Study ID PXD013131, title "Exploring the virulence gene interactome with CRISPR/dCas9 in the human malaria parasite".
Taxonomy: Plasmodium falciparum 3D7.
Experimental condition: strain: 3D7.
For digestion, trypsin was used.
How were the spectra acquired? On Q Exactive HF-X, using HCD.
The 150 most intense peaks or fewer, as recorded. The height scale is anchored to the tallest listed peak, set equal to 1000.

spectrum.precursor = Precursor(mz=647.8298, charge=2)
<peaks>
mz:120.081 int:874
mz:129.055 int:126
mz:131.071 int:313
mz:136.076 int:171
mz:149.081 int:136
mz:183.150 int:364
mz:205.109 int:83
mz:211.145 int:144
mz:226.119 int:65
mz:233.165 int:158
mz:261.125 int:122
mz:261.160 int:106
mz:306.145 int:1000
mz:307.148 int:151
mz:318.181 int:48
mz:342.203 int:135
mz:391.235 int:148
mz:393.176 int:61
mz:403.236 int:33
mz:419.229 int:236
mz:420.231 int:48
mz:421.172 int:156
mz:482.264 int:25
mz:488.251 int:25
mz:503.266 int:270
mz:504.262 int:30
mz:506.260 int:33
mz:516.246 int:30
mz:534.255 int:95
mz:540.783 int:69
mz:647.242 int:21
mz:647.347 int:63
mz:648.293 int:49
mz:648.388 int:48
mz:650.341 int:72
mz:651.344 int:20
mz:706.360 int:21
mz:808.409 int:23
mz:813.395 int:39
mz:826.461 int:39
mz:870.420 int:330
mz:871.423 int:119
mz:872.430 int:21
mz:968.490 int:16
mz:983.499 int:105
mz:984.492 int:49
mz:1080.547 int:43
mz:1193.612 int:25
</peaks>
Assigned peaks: F immonium (120.081), Y immonium (136.076), y2-NH3 (261.125), b5 (482.264), y4 (503.266), y9++ (540.783), y5 (650.341), y5 13C (651.344), y6 (813.395), y7 (870.420), y7 13C (871.423), y7 13C2 (872.430), y8 (983.499), y9 (1080.547)
Top hit: VDPLGYFPQMK
How sure: confident
Could also be: -
Elemental formula: C61H91N13O16S; Calculated monoisotopic mass: 1293.6427 Da; Error: +1.8 ppm; Intensity explained: 36%; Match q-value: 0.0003; Organism: Plasmodium falciparum